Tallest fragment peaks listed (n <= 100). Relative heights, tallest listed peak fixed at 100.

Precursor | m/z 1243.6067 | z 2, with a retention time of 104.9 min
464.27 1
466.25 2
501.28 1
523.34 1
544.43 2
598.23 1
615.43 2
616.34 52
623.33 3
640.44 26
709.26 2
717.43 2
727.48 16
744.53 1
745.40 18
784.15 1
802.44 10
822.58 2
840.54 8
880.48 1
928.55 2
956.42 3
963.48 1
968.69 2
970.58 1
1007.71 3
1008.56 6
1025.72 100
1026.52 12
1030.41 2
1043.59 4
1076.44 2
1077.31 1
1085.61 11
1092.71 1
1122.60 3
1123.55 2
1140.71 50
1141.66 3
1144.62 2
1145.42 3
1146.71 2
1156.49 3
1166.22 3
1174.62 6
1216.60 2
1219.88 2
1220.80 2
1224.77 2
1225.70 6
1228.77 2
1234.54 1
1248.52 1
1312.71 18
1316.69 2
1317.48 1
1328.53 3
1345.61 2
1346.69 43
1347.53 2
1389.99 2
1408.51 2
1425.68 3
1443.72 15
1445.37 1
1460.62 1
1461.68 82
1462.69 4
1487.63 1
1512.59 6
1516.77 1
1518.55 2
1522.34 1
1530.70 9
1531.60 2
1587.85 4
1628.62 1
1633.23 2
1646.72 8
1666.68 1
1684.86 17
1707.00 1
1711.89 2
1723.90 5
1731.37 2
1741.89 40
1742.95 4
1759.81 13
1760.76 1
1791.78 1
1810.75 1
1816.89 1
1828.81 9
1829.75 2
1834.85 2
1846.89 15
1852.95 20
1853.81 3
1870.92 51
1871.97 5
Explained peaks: b4 = 616.34; y6 = 640.44; y7 = 727.48; b5 = 745.40; b6 = 802.44; y8 = 840.54; b8 = 956.42; y9 = 968.69; y10-H2O = 1007.71; y10-NH3 = 1008.56; y10 = 1025.72; b9 = 1043.59; y22(2+) = 1085.61; y11-H2O = 1122.60; y11-H2O+i = 1123.55; y11 = 1140.71; y11+i = 1141.66; b10-H2O = 1156.49; b10 = 1174.62; y13 = 1312.71; b12-H2O = 1328.53; b12 = 1346.69; b12+i = 1347.53; y14-H2O = 1425.68; y14 = 1443.72; b13 = 1461.68; b13+i = 1462.69; y15 = 1530.70; y15+i = 1531.60; y16 = 1587.85; b15 = 1646.72; y17 = 1684.86; y18-H2O = 1723.90; y18 = 1741.89; y18+i = 1742.95; b16 = 1759.81; b16+i = 1760.76; b17-H2O = 1828.81; b17 = 1846.89; y19-H2O = 1852.95; y19 = 1870.92; y19+i = 1871.97
Possible peptides:
1. [TMT6plex]-SPSDEGPGSMGDDGQLSPGVLVR (prob. 99%)
Elemental formula: C100[13C]4H169N28[15N]O39S
Intensity explained: 86%
Backbone bonds with an ion: 14 of 22
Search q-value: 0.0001
Organism: Homo sapiens
Neutral mass: 2485.199 Da
Order not shown by the fragments: P2-D4, G11-D12, P18-R23

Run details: The sample is from Homo sapiens. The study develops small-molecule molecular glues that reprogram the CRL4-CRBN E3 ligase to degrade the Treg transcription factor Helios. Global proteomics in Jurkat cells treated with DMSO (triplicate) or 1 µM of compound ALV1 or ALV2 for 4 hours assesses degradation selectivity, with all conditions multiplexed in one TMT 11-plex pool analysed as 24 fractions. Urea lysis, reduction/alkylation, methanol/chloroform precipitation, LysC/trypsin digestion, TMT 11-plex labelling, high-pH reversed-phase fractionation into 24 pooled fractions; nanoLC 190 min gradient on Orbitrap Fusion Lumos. Experimental condition: run type: fraction series; strain: Jurkat; material: cells; health: T-cell acute lymphoblastic leukemia cell line; time: 4 hours; tmt channels: vehicle (DMSO) x3, ALV1 1 µM, ALV2 1 µM; fraction: 10. The proteins had been digested by trypsin. Fragmentation was carried out by CID, with Orbitrap Fusion Lumos as the instrument. The fragment scans are low resolution (about ±0.5 m/z).